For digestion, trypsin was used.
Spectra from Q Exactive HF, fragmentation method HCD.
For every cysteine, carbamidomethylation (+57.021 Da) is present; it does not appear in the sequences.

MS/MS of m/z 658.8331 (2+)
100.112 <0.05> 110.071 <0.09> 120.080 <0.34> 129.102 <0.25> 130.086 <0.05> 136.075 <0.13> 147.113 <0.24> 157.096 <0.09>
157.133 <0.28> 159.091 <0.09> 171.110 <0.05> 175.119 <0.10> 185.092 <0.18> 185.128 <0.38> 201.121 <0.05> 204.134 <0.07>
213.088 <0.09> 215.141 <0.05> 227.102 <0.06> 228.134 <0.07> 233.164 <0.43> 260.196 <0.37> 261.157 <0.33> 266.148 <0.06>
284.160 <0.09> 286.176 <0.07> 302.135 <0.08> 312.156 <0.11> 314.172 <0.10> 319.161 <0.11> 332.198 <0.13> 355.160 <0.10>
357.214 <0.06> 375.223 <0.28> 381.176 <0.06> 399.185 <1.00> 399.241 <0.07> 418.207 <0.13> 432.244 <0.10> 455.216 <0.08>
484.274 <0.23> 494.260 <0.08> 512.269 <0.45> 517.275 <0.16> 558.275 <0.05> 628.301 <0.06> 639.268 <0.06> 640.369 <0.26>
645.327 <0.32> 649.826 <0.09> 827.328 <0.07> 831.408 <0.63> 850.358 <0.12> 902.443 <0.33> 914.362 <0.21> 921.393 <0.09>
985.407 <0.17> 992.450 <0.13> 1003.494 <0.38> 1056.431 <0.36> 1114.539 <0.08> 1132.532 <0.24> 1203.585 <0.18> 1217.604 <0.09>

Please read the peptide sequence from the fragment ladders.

The neutral mass is 1315.652 Da for the 2+ precursor at m/z 658.8331.

y-ion ladder, read starting at the C-terminus, from H2O plus a proton (19.018):
y1 175.119: +156.101 = R
y3 418.207: +243.088 = a gap that could be D + Q, or E + N, or G + W
y4 517.275: +99.068 = V
y5 645.327: +128.052 = Q
y6 831.408: +186.081 = W
y7 902.443: +71.035 = A
y8 1003.494: +101.051 = T
y9 1132.532: +129.038 = E
y10 1203.585: +71.053 = A
From: last y ion; to: whole peptide (MH+); difference: 113.07 = L/I

From a start of one proton (1.007), the b ions read from the N-terminal end:
b2 185.128: +184.121 = a gap that could be A + L/I
b3 314.172: +129.044 = E

Sequence with mass gaps: LAETAWQV[243.088 Da]R. L is written for L/I.

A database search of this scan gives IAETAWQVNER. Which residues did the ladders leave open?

- NE: calculated 243.086, observed 243.088
Whole peptide: calculated 1315.652 Da, measured 1315.652.

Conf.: high
Peak assignments: a2 (157.133), immonium W (159.091), y1 (175.119), b2 (185.128), a3 (286.176), internal AET (302.135), b3 (314.172), y3 (418.207), y4 (517.275), y5-NH3 (628.301), y5 (645.327), precursor-H2O 2+ (649.826), y6 (831.408), y7 (902.443), y8 (1003.494), y9-H2O (1114.539), y9 (1132.532), y10 (1203.585)